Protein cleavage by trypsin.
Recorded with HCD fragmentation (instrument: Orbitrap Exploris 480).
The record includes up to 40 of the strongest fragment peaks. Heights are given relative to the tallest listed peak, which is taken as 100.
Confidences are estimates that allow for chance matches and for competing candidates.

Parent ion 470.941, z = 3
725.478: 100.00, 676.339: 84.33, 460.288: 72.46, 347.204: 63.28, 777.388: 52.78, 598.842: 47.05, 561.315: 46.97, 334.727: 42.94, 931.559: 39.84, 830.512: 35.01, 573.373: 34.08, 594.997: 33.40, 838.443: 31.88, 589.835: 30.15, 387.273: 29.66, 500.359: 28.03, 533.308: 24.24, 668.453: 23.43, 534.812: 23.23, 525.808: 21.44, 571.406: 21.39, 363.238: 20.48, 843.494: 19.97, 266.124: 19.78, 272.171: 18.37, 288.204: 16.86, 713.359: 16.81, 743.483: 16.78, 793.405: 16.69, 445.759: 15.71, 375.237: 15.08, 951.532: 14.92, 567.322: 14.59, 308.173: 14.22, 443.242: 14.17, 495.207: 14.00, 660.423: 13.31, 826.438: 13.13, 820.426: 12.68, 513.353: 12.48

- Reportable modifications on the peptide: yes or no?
  No modifications to list.

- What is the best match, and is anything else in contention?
  TLAGHTSGLLITAR (0.99)

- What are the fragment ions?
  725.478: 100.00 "none", 676.339: 84.33 "none", 460.288: 72.46 "y4", 347.204: 63.28 "y3", 777.388: 52.78 "none", 598.842: 47.05 "y12++", 561.315: 46.97 "none", 334.727: 42.94 "y6-H2O++", 931.559: 39.84 "y9", 830.512: 35.01 "y8", 573.373: 34.08 "y5", 594.997: 33.40 "none", 838.443: 31.88 "b9", 589.835: 30.15 "y12-H2O++", 387.273: 29.66 "none", 500.359: 28.03 "none", 533.308: 24.24 "none", 668.453: 23.43 "y6-H2O", 534.812: 23.23 "y10++", 525.808: 21.44 "y10-H2O++", 571.406: 21.39 "none", 363.238: 20.48 "y7-H2O++", 843.494: 19.97 "none", 266.124: 19.78 "AGH internal", 272.171: 18.37 "none", 288.204: 16.86 "none", 713.359: 16.81 "none", 743.483: 16.78 "y7", 793.405: 16.69 "none", 445.759: 15.71 "none", 375.237: 15.08 "none", 951.532: 14.92 "b10", 567.322: 14.59 "none", 308.173: 14.22 "none", 443.242: 14.17 "none", 495.207: 14.00 "none", 660.423: 13.31 "none", 826.438: 13.13 "none", 820.426: 12.68 "b9-H2O", 513.353: 12.48 "none"

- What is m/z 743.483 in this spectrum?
  m/z 743.483 represents y7, namely the last 7 residues (GLLITAR), charge 1+.

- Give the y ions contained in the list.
  y3, y4, y5, y7, y8, y9, y10 and y12.

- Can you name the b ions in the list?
  b9 and b10.

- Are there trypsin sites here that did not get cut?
  Count: 0.